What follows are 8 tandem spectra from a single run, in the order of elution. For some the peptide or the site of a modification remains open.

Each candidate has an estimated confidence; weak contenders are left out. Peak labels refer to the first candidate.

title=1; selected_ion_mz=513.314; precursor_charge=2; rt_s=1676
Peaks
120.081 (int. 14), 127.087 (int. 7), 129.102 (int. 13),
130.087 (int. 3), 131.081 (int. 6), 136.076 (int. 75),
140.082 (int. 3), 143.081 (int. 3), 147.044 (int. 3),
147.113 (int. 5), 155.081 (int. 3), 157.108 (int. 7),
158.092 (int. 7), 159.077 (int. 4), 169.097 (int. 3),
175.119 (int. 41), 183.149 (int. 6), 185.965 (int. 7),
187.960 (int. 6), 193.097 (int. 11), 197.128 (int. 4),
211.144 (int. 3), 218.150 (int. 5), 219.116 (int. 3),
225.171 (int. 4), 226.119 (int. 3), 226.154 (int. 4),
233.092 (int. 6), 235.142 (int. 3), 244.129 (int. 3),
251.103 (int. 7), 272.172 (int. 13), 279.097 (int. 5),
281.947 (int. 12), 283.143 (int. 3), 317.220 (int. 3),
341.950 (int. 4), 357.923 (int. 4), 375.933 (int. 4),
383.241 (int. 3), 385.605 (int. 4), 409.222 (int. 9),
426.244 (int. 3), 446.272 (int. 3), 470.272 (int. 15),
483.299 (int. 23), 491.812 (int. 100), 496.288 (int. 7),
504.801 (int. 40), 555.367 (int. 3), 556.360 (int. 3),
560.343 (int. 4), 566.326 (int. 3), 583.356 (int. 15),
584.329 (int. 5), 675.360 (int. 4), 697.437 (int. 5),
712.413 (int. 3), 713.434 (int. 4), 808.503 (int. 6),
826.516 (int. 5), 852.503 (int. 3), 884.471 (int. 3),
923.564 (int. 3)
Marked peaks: 175.119 [y1 +R] | 556.360 [y4 +IPK[+43.0058]] | 470.272 [b4] | 583.356 [b5 +I] | 157.108 [y1-H2O] | 158.092 [y1-NH3] | 426.244 [y3-NH3] | 852.503 [y7-NH3] | 566.326 [b5-NH3] | 504.801 [p-NH3^2+]
Best hit: RLAEIPK[+43.0058]R
Confidence in the match: 40%
Alternative assignments: -

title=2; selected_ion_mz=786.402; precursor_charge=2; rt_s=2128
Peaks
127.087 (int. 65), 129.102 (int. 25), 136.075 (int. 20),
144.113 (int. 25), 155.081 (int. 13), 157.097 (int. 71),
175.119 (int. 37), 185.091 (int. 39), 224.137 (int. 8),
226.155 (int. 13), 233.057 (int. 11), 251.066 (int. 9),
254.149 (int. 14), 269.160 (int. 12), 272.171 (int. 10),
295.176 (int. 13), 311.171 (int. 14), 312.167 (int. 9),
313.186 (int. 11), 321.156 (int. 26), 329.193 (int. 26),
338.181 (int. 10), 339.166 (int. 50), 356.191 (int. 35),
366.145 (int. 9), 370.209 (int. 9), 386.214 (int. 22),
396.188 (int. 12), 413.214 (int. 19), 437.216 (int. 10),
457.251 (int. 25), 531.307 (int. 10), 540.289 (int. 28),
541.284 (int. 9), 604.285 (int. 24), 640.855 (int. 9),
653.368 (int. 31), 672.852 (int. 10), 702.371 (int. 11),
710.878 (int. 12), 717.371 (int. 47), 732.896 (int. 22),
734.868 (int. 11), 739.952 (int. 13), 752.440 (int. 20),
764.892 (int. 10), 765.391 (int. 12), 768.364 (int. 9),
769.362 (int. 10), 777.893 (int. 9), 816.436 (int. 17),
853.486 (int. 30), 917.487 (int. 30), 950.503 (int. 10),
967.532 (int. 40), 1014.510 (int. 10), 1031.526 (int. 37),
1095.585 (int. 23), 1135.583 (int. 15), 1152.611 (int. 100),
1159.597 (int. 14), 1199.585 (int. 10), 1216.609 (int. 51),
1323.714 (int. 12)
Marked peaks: 175.119 [y1 +R] | 272.171 [y2 +P] | 329.193 [y3 +G] | 457.251 [y4 +Q] | 604.285 [y5 +M[+15.9949]] | 717.371 [y6 +L] | 816.436 [y7 +V] | 917.487 [y8 +T] | 1031.526 [y9 +N] | 1159.597 [y10 +Q] | 1216.609 [y11 +G] | 185.091 [b2 +SP] | 356.191 [b3 +K[+43.0058]] | 413.214 [b4 +G] | 312.167 [y3-NH3] | 540.289 [y5-CH4SO] | 653.368 [y6-CH4SO] | 752.440 [y7-CH4SO] | 853.486 [y8-CH4SO] | 967.532 [y9-CH4SO] | 1014.510 [y9-NH3] | 1095.585 [y10-CH4SO] | 1152.611 [y11-CH4SO] | 1199.585 [y11-NH3] | 1323.714 [y12-CH4SO] | 338.181 [b3-H2O] | 339.166 [b3-NH3] | 396.188 [b4-NH3] | 950.503 [b9-H2O] | 157.097 [a2] | 777.893 [p-NH3^2+] | 127.087 [int GP-CO] | 155.081 [int GP] | 269.160 [int PK[+43.0058]]
Best hit: SPK[+43.0058]GQNTVLM[+15.9949]QGPR
Confidence in the match: 80%
Alternative assignments: [+43.0058]-SPKGQNTVLM[+15.9949]QGPR 10%
Same sequence; the site is what is uncertain.

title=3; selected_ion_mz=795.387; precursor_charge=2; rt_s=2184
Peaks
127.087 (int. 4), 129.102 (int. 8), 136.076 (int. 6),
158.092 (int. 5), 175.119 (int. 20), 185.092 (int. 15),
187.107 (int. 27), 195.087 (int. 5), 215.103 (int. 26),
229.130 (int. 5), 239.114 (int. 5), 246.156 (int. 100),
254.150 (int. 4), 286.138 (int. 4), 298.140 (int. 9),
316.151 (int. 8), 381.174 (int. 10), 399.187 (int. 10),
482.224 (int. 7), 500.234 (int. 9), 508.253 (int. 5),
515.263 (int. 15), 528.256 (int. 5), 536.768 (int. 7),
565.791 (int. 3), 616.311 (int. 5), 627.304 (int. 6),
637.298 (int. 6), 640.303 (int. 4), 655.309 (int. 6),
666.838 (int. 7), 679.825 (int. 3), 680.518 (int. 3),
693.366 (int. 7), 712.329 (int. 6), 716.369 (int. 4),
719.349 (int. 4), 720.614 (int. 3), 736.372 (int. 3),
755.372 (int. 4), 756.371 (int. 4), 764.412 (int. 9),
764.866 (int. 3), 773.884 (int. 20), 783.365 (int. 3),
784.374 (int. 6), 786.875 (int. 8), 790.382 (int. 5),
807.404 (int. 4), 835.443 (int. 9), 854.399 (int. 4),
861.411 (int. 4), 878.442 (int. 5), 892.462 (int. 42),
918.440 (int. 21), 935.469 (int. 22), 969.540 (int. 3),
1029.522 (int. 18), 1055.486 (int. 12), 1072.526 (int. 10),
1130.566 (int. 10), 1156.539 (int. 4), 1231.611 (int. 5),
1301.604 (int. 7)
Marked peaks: 175.119 [y1 +R] | 246.156 [y2 +A] | 508.253 [y4 +FD] | 736.372 [y6 +GK[+43.0058]] | 807.404 [y7 +A] | 878.442 [y8 +A] | 935.469 [y9 +G] | 1072.526 [y10 +H] | 536.768 [y10^2+] | 215.103 [b2 +DV] | 316.151 [b3 +T] | 655.309 [b6 +TTH] | 712.329 [b7 +G] | 783.365 [b8 +A] | 854.399 [b9 +A] | 158.092 [y1-NH3] | 229.130 [y2-NH3] | 719.349 [y6-NH3] | 790.382 [y7-NH3] | 861.411 [y8-NH3] | 918.440 [y9-NH3] | 528.256 [y10-NH3^2+] | 1156.539 [y11-NH3] | 679.825 [y13-NH3^2+] | 298.140 [b3-H2O] | 399.187 [b4-H2O] | 500.234 [b5-H2O] | 637.298 [b6-H2O] | 187.107 [a2] | 755.372 [a8] | 786.875 [p-NH3^2+] | 195.087 [int HG] | 239.114 [int TH]
Best hit: DVTTTHGAAGK[+43.0058]FDAR
Confidence in the match: 90%
Alternative assignments: -
Modifications: carbamylation on K11 | Intensity explained: 58% | Bonds covered: 10 of 14

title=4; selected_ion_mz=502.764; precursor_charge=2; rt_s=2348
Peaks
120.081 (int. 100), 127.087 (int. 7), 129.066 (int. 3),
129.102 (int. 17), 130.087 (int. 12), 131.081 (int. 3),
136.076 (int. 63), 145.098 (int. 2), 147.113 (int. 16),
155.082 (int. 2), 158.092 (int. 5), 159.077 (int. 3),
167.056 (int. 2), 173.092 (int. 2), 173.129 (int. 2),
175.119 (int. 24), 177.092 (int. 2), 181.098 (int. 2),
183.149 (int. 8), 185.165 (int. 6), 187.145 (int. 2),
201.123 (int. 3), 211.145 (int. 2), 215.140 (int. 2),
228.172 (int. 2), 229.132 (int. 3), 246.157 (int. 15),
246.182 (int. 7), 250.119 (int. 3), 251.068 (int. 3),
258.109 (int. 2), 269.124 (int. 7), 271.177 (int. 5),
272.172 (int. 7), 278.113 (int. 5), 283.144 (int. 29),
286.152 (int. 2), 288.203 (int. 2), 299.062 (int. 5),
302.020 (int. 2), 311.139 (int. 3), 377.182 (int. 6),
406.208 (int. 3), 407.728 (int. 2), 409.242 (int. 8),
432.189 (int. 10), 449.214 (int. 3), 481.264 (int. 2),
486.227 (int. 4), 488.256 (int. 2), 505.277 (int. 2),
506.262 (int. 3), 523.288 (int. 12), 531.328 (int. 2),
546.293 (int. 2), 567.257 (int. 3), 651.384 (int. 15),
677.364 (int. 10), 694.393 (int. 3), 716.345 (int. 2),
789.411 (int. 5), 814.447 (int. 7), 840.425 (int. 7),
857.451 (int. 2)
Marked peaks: 147.113 [y1 +K] | 246.182 [y2 +V] | 409.242 [y3 +Y] | 523.288 [y4 +N] | 694.393 [y5 +K[+43.0058]] | 857.451 [y6 +Y] | 311.139 [b2 +FY] | 129.102 [y1-H2O] | 130.087 [y1-NH3] | 228.172 [y2-H2O] | 505.277 [y4-H2O] | 506.262 [y4-NH3] | 677.364 [y5-NH3] | 840.425 [y6-NH3] | 283.144 [a2] | 250.119 [int NY-CO] | 278.113 [int NY] | 286.152 [int K[+43.0058]N] | 377.182 [int NYV] | 449.214 [int YK[+43.0058]N] | 120.081 [imm F] | 136.076 [imm Y]
Best hit: FYK[+43.0058]NYVK
Confidence in the match: 85%
Alternative assignments: -
Modifications: carbamylation on K3 | Intensity explained: 62% | Bonds covered: 6 of 6

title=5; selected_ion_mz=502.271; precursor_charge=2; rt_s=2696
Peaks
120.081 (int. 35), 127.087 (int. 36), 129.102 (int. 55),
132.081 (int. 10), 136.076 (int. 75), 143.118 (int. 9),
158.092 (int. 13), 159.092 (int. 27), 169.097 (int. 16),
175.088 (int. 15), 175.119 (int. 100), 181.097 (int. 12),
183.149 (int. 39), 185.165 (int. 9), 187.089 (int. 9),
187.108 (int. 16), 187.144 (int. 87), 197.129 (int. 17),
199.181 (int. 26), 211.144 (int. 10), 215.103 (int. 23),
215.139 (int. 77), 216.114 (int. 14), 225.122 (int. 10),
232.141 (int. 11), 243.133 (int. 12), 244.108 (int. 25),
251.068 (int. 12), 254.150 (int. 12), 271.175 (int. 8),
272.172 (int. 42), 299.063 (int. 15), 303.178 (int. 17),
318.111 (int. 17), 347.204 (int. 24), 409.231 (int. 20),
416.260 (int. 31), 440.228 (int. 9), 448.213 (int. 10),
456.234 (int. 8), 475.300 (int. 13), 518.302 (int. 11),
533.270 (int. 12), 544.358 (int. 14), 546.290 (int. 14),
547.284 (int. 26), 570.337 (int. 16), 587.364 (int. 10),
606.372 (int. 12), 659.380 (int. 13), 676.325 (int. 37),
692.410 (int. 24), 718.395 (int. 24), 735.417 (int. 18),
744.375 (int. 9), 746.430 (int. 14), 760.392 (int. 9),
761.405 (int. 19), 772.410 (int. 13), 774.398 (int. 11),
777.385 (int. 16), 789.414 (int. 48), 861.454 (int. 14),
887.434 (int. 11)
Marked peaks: 175.119 [y1 +R] | 232.141 [y2 +G] | 303.178 [y3 +A] | 416.260 [y4 +L] | 587.364 [y5 +K[+43.0058]] | 215.103 [b2 +VD] | 318.111 [b3 +C] | 772.410 [b7] | 158.092 [y1-NH3] | 570.337 [y5-NH3] | 887.434 [y8-NH3] | 187.108 [a2]
Best hit: VDCVK[+43.0058]LAGR
Confidence in the match: 40%
Alternative assignments: -

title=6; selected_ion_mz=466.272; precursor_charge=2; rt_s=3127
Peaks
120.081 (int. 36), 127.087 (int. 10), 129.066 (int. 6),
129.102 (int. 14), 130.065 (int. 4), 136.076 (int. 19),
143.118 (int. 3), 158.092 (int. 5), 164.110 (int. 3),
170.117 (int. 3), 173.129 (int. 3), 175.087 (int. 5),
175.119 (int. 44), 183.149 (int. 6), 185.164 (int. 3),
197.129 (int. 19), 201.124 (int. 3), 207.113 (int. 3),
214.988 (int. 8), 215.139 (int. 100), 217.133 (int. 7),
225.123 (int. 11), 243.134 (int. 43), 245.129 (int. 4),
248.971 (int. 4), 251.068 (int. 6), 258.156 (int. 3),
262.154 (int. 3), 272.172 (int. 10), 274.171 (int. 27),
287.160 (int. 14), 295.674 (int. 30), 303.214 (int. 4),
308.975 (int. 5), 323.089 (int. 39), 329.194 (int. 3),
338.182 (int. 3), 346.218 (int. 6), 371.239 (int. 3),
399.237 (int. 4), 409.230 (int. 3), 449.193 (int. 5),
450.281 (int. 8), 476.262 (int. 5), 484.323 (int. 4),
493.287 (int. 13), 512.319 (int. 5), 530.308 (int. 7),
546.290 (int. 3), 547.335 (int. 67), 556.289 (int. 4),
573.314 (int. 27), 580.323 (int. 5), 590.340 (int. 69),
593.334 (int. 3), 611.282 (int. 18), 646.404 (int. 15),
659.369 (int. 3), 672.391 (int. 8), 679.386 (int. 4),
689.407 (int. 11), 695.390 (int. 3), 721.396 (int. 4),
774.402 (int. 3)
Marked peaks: 175.119 [y1 +R] | 346.218 [y2 +K[+43.0058]] | 493.287 [y3 +F] | 590.340 [y4 +P] | 295.674 [y4^2+] | 689.407 [y5 +V] | 243.134 [b2 +EI] | 158.092 [y1-NH3] | 329.194 [y2-NH3] | 476.262 [y3-NH3] | 573.314 [y4-NH3] | 287.160 [y4-NH3^2+] | 225.123 [b2-H2O] | 215.139 [a2] | 197.129 [int VP] | 217.133 [int PF-CO] | 245.129 [int PF] | 120.081 [imm F]
Best hit: EIVPFK[+43.0058]R
Confidence in the match: 90%
Alternative assignments: -
Modifications: carbamylation on K6 | Intensity explained: 54% | Bonds covered: 5 of 6

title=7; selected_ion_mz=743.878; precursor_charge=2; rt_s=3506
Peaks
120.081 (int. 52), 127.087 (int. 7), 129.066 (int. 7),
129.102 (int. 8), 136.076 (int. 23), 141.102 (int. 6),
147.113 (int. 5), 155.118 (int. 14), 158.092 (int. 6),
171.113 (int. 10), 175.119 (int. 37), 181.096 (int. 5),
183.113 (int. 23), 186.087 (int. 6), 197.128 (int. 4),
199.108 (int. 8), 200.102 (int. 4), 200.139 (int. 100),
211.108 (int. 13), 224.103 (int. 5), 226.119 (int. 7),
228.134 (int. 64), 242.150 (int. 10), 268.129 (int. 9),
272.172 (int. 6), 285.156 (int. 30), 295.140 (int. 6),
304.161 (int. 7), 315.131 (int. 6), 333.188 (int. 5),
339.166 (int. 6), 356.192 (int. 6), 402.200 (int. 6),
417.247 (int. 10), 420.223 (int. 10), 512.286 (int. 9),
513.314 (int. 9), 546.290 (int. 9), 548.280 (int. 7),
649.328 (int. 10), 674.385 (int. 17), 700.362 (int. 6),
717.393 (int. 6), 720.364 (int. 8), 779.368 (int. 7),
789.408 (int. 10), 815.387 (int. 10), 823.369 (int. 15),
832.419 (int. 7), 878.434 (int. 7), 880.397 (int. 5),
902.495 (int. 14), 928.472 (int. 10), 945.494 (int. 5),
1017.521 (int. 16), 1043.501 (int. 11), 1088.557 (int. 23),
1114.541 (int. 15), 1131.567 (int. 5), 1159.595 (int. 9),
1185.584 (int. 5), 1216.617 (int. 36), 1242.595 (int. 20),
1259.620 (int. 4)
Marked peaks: 175.119 [y1 +R] | 304.161 [y2 +E] | 417.247 [y3 +L] | 546.290 [y4 +E] | 717.393 [y5 +K[+43.0058]] | 832.419 [y6 +D] | 945.494 [y7 +I] | 1131.567 [y9 +AD] | 1259.620 [y11 +GA] | 228.134 [b2 +NL] | 285.156 [b3 +G] | 356.192 [b4 +A] | 158.092 [y1-NH3] | 700.362 [y5-NH3] | 815.387 [y6-NH3] | 928.472 [y7-NH3] | 1043.501 [y8-NH3] | 1114.541 [y9-NH3] | 1185.584 [y10-NH3] | 1242.595 [y11-NH3] | 211.108 [b2-NH3] | 268.129 [b3-NH3] | 339.166 [b4-NH3] | 200.139 [a2] | 129.066 [int GA] | 171.113 [int LG] | 200.102 [int GAA] | 242.150 [int LGA] | 315.131 [int GAAD]
Best hit: NLGAADIDK[+43.0058]ELER
Confidence in the match: 30%
Alternative assignments: -

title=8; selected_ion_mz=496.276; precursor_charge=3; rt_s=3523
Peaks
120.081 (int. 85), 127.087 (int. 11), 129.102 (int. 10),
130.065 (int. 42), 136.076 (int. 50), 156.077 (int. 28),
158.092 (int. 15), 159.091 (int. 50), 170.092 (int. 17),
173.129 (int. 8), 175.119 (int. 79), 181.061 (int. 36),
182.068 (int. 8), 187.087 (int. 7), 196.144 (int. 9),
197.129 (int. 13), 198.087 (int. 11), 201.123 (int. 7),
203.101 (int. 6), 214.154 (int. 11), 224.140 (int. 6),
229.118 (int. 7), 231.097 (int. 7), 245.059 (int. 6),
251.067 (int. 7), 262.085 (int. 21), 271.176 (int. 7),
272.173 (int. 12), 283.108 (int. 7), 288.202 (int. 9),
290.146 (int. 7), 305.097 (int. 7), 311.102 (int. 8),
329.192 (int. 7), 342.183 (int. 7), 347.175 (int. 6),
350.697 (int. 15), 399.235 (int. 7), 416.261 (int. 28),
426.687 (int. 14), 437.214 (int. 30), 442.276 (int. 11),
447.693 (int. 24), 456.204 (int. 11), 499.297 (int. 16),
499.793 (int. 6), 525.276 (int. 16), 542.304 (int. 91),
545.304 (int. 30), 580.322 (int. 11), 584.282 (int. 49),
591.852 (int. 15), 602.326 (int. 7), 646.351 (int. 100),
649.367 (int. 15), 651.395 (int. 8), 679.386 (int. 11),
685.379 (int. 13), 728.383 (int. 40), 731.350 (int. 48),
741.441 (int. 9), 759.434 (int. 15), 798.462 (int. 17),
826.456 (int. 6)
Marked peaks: 175.119 [y1 +R] | 288.202 [y2 +L] | 416.261 [y3 +Q] | 545.304 [y4 +E] | 646.351 [y5 +T] | 759.434 [y6 +L] | 542.304 [b4] | 728.383 [b5 +W] | 158.092 [y1-NH3] | 271.176 [y2-NH3] | 399.235 [y3-NH3] | 525.276 [b4-NH3] | 159.091 [imm W]
Best hit: RK[+43.0058]VDWLTEQLR
Confidence in the match: 85%
Alternative assignments: -
Modifications: carbamylation on K2 | Intensity explained: 38% | Bonds covered: 7 of 10

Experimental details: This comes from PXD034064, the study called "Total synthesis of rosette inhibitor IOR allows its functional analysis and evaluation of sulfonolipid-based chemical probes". Peptides were generated by digestion with trypsin.